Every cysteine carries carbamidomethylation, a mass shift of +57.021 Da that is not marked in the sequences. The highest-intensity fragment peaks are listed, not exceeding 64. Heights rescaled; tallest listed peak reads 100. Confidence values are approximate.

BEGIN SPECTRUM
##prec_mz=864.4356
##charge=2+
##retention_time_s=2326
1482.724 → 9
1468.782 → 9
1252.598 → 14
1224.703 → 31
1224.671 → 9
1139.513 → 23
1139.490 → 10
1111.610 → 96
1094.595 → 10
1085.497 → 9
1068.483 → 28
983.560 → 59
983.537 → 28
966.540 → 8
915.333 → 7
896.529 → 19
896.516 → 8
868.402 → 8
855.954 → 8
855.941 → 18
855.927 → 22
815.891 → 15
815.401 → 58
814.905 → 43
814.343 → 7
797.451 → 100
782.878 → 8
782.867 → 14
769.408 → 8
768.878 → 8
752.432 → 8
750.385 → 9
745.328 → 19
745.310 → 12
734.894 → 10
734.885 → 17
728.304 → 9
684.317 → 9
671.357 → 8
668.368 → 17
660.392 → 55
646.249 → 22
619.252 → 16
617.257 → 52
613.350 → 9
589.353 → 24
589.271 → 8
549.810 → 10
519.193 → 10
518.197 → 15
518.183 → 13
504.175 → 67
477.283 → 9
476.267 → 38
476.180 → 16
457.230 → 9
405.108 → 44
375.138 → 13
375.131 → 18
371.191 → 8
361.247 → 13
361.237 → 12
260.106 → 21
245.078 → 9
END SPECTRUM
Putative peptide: VCDEIQSVHAIDLTK (prob. 0.99)
Mods: only the fixed ones | Theoretical neutral mass: 1726.8560 Da | Precursor error: +0.4 ppm | Bonds covered: 12 of 14 | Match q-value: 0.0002 | Precursor neutral mass: 1726.857 Da
Peaks accounted for: 361.247 -> y3+, 476.267 -> y4+, 589.353 -> y5+, 660.392 -> y6+, 797.451 -> y7+, 896.516 -> y8+, 983.560 -> y9+, 1111.610 -> y10+, 1224.703 -> y11+, 1468.782 -> y13+, 734.885 -> y13++, 814.905 -> y14++, 260.106 -> b2+, 375.131 -> b3+, 504.175 -> b4+, 617.257 -> b5+, 745.310 -> b6+, 1068.483 -> b9+, 1139.513 -> b10+, 1252.598 -> b11+, 684.317 -> b12++, 966.540 -> y9-NH3+, 1094.595 -> y10-NH3+, 668.368 -> y12-H2O++, 728.304 -> b6-NH3+, 814.343 -> b7-H2O+, 782.867 -> b14-NH3++, 476.180 -> a4+, 855.927 -> parent-NH3++, 245.078 -> int. DE, 371.191 -> int. EIQ, 405.108 -> int. CDE, 815.401 -> y14++ iso1

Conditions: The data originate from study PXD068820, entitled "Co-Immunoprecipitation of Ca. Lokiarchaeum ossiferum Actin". The sample is from Candidatus Lokiarchaeum ossiferum. Conditions of this sample: material: formaldehyde-crosslinked cell lysate; treatment: IgG beads (control); extract: immunoprecipitation, on-bead digest. Proteolysis was carried out with trypsin. Spectra were acquired on timsTOF HT.